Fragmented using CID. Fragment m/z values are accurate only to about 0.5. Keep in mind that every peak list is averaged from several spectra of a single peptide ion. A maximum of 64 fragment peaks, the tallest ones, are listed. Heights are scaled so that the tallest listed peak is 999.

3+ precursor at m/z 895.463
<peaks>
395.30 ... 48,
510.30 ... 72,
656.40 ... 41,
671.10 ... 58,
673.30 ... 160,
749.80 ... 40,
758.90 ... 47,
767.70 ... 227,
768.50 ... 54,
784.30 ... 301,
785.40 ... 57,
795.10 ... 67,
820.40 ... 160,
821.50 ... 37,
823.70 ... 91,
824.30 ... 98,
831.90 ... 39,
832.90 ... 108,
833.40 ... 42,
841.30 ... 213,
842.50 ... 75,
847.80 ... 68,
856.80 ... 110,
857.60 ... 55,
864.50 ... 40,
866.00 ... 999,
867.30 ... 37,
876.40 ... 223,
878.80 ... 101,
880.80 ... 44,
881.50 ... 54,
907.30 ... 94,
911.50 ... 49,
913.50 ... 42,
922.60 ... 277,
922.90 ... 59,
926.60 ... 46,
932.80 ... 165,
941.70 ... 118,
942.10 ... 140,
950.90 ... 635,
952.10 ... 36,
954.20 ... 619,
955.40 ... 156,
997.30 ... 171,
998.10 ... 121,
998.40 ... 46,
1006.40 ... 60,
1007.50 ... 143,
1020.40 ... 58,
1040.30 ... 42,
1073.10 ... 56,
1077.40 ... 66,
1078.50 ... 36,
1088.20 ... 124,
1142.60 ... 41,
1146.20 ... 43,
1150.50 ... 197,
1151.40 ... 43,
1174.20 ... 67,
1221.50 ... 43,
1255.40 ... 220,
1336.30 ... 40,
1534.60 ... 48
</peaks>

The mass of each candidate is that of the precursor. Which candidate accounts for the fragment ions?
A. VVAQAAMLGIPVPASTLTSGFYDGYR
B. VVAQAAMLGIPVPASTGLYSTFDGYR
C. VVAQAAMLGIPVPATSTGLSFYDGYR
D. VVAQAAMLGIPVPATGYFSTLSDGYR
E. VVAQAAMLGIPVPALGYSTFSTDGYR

C. Number of matched b and y ions: 16 for A, 14 for B, 19 for C, 14 for D and 14 for E.

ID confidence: firm, 99%
Peak annotations:
| m/z | ion |
|---|---|
| 671.10 | b7 |
| 673.30 | y5 |
| 767.70 | y14^2 |
| 784.30 | b8 |
| 785.40 | b8 isotope |
| 820.40 | y6 |
| 821.50 | y6 isotope |
| 832.90 | b18^2 |
| 841.30 | b9 |
| 856.80 | y16-H2O^2 |
| 866.00 | y16^2 |
| 907.30 | y7 |
| 922.60 | y17^2 |
| 932.80 | b20^2 |
| 950.90 | y18^2 |
| 1006.40 | b21^2 |
| 1007.50 | y19^2 |
| 1020.40 | y8 |
| 1073.10 | y20^2 |
| 1077.40 | y9 |
| 1078.50 | y9 isotope |
| 1088.20 | b22^2 |
| 1150.50 | b12 |
| 1151.40 | b12 isotope |
| 1174.20 | b24^2 |
| 1255.40 | b25^2 |
| 1534.60 | y14 |